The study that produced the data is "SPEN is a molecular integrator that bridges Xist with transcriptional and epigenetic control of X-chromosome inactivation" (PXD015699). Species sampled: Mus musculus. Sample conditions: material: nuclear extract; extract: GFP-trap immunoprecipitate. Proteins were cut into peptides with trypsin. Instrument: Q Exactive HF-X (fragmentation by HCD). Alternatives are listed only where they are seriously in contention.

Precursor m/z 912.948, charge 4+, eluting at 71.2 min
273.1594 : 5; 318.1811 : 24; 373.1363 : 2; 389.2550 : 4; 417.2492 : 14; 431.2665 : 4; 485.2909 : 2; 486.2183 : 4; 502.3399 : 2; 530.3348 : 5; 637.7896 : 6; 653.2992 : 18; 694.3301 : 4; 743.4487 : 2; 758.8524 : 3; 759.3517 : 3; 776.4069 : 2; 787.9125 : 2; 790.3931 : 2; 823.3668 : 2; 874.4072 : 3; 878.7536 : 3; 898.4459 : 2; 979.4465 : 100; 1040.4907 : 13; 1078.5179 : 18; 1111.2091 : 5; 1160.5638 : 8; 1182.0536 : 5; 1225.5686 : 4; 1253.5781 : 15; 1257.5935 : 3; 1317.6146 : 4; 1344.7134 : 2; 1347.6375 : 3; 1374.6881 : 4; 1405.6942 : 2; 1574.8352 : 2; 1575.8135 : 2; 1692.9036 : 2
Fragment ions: 790.3931: y9; 637.7896: y13^2; 694.3301: y14^2 +L; 758.8524: y15^2 +E; 823.3668: y16^2 +E; 979.4465: y20^2; 653.2992: y20^3; 1253.5781: y26^2; 1317.6146: y27^2 +K; 878.7536: y27^3; 1040.4907: y32^3; 1111.2091: y34^3 +VL; 318.1811: b3 +AVF; 417.2492: b4 +V; 530.3348: b5 +L; 1344.7134: b14; 1574.8352: b16-H2O; 1575.8135: b16-NH3; 787.9125: b16-H2O^2; 389.2550: a4; 502.3399: a5; 373.1363: GDAE internal; 759.3517: y15^2 iso1
Shortlist:
  AVFVLGDAELKGSGFTVPGGTEELPEEEGGGGSSGRR (90%)
Monoisotopic mass: 3647.7703 Da
Matched intensity: 77%
Cleavages seen: 12 of 36
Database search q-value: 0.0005
From protein: Mediator of RNA polymerase II transcription subunit 12 (Med12, A2AGH6)
Residues: 1227-1263